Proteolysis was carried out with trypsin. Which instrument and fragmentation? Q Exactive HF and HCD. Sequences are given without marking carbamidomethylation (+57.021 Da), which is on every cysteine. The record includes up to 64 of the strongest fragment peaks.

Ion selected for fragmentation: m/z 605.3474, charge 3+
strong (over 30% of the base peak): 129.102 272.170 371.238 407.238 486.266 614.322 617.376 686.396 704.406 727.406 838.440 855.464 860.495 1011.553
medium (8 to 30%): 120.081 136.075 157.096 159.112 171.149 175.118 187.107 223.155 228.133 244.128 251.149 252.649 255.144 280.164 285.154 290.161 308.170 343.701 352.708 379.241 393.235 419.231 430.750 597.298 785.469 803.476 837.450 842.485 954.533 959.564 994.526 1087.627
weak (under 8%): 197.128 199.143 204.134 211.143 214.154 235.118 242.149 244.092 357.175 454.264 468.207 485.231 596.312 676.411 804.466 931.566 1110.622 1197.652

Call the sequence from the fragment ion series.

For the precursor at m/z 605.3474 in charge state 3+, the neutral mass is 1813.020 Da.

y series, read from the C-terminus, beginning at water plus a proton (19.018):
y1 175.118: +156.100 = R
y2 272.170: +97.052 = P
y3 371.238: +99.068 = V
y4 486.266: +115.028 = D
y5 614.322: +128.056 = Q
y6 727.406: +113.084 = L/I
y7 855.464: +128.058 = Q
y8 954.533: +99.069 = V
y9 1011.553: +57.020 = G
y10 1110.622: +99.069 = V
y11 1197.652: +87.030 = S
Step from the last y ion to MH+: 616.38 = a gap, left open

For the b series, read from the N-terminus and start from a proton (1.007):
b2 251.149: +250.142 = tentatively H + L/I, order unknown
b3 308.170: +57.021 = G
b4 407.238: +99.068 = V
b6 617.376: +210.138 = tentatively L/I + P, order unknown
b7 704.406: +87.030 = S
b8 803.476: +99.070 = V
b9 860.495: +57.019 = G
b10 959.564: +99.069 = V
b11 1087.627: +128.063 = Q

Together the steps give <250.142>GV<210.138>SVGVQLQDVPR, with each open stretch written as its mass. I and L are not distinguished.

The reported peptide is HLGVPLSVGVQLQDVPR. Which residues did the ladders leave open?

Gap 250.142 -> HL (250.143)
Gap 210.138 -> PL (210.137)
The whole peptide comes to 1813.021 Da, against 1813.020 measured.

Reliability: 0.99
Annotated peaks: y1 175.118, y2 272.170, y3 371.238, y4 486.266, y5 614.322, y6 727.406, y7 855.464, y8 954.533, y9 1011.553, y10 1110.622, y11 1197.652, b2 251.149, b3 308.170, b4 407.238, b5++ 252.649, b6 617.376, b7 704.406, b7++ 352.708, b8 803.476, b9 860.495, b9++ 430.750, b10 959.564, b11 1087.627, y2-NH3 255.144, y5-H2O 596.312, y5-NH3 597.298, y7-H2O 837.450, y7-NH3 838.440, y7-H2O++ 419.231, y9-NH3 994.526, b3-H2O 290.161, b7-H2O 686.396, b7-H2O++ 343.701, b8-H2O 785.469, b8-H2O++ 393.235, b9-H2O 842.485, a2 223.155, a4 379.241, a7 676.411, a10 931.566, int(GV-CO) 129.102, int(GV) 157.096, int(SV-CO) 159.112, int(SV) 187.107, int(VP) 197.128, int(PL) 211.143, int(QL-CO) 214.154, int(VQ) 228.133, int(QL) 242.149, int(QD) 244.092, int(SVG) 244.128, int(GVQ) 285.154, int(LQD) 357.175, int(PLSVG) 454.264, int(QLQD) 485.231